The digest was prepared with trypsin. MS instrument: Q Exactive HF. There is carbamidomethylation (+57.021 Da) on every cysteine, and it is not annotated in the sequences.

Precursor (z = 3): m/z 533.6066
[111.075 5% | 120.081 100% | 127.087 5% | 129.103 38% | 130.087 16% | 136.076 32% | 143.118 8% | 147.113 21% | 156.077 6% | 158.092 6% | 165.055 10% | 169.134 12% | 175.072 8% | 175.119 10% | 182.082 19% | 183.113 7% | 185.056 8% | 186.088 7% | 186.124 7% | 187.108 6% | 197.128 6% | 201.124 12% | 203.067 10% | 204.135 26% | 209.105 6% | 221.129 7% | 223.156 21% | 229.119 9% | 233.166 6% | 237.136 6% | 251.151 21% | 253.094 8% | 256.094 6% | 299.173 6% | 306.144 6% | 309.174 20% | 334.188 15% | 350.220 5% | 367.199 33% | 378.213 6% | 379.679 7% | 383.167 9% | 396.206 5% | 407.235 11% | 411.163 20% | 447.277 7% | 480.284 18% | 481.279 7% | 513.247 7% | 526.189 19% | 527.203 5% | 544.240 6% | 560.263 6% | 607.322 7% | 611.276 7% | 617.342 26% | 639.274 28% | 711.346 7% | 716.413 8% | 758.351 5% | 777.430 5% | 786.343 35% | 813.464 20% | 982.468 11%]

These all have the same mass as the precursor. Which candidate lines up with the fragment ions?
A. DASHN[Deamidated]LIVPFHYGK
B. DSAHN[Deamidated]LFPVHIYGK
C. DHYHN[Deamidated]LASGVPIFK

It's B: DSAHN[Deamidated]LFPVHIYGK. How many b and y ions does each candidate match? 6 for A, 16 for B and 3 for C.

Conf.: 99%
Marked peaks: 120.081 [imm(F)], 129.103 [y1-H2O], 130.087 [y1-NH3], 136.076 [imm(Y)], 147.113 [y1], 169.134 [internal PV-CO], 175.072 [a2], 185.056 [b2-H2O], 186.124 [y2-H2O], 187.108 [y2-NH3], 197.128 [internal PV], 201.124 [internal N[Deamidated]L-CO], 203.067 [b2], 204.135 [y2], 209.105 [internal AH], 223.156 [internal HI-CO], 229.119 [internal N[Deamidated]L], 237.136 [internal VH], 251.151 [internal HI], 253.094 [internal HN[Deamidated]], 256.094 [b3-H2O], 309.174 [y5++], 334.188 [internal PVH], 350.220 [internal VHI], 367.199 [y3], 383.167 [a4], 407.235 [y7++], 411.163 [b4], 480.284 [y4], 513.247 [internal HN[Deamidated]LF], 526.189 [b5], 560.263 [b10++], 611.276 [a6], 617.342 [y5], 639.274 [b6], 716.413 [y6], 758.351 [a7], 786.343 [b7], 813.464 [y7], 982.468 [b9]